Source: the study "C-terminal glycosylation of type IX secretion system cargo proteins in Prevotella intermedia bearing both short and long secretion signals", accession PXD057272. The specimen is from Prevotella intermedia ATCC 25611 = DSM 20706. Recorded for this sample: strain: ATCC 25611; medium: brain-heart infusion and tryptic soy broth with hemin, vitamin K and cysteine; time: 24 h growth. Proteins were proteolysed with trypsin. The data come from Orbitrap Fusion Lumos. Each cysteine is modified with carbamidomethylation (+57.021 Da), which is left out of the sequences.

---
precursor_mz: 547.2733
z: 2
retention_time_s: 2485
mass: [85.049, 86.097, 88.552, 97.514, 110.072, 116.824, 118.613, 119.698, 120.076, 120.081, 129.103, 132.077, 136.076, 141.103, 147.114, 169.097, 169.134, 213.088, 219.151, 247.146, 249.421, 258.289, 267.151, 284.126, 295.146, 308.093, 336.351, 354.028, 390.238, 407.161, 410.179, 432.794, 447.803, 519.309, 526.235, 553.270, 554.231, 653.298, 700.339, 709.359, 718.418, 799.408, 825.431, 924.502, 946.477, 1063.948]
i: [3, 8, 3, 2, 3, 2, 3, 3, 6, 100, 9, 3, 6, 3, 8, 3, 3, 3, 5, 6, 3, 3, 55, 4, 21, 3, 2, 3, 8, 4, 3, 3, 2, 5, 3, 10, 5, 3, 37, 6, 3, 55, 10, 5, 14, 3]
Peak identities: imm. F at 120.08, y1-H2O at 129.10, y1 at 147.11, FV-CO internal at 219.15, FV internal at 247.15, a2 at 267.15, b2 at 295.15, M(diox)SG internal at 308.09, y4 at 390.24, M(diox)SGV internal at 407.16, VFM(diox) internal at 410.18, y5 at 553.27, y6 at 700.34, y7 at 799.41, y8 at 946.48
Call: FFVFM(diox)SGVK
Confidence in the match: 90%
Chemical formula: C53H76N10O13S; Precursor mass error: +0.6 ppm; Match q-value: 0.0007; From protein: NADH-quinone oxidoreductase subunit N (nuoN, A0A0T7APS3); Observed mass: 1092.532 Da